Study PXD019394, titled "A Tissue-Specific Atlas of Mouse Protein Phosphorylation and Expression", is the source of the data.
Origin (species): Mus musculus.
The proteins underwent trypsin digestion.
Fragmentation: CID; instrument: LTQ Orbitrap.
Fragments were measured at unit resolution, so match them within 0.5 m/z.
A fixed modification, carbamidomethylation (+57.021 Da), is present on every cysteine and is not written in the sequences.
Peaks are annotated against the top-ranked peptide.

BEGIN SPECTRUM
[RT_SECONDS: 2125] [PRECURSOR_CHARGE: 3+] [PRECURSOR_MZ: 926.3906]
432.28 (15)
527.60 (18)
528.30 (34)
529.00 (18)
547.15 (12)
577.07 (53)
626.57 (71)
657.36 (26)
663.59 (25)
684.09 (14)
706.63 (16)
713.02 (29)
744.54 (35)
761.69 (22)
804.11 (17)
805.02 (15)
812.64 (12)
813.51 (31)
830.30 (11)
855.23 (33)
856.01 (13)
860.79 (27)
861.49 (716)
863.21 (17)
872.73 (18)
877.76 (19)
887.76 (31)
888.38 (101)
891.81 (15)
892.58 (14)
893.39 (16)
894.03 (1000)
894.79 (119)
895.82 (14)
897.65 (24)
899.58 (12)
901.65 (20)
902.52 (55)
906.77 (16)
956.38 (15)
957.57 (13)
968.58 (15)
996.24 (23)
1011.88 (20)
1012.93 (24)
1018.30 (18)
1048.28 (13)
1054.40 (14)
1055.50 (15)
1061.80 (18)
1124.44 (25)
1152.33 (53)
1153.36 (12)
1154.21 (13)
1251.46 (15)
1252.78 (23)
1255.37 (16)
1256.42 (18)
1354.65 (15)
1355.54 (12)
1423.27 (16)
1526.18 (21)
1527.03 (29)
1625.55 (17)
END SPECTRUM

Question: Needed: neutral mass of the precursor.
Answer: 2776.150 Da. Working: subtract the proton mass 1.00728 from the m/z, then multiply by 3.

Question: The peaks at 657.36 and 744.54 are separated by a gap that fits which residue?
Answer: Subtraction gives 87.18, which matches the residue mass of serine (S) (87.03).

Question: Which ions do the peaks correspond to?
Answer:
y7 996.24
y9 1152.33
y10^2 626.57
y13^2 761.69
b6 657.36
b7 744.54
y12-H3PO4^2 663.59
y13-H3PO4^2 713.02
y19-H3PO4^2 1011.88
b22-H3PO4^2 1124.44
precursor-H3PO4^3 894.03
y9 13C 1153.36

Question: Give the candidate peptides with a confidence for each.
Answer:
1. KEEQAASPVAEDVGDVGVS[+79.9663]S[+79.9663]DDEKR (almost certain)

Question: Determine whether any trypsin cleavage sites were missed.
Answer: Yes: after K1 and K24 (2 in all).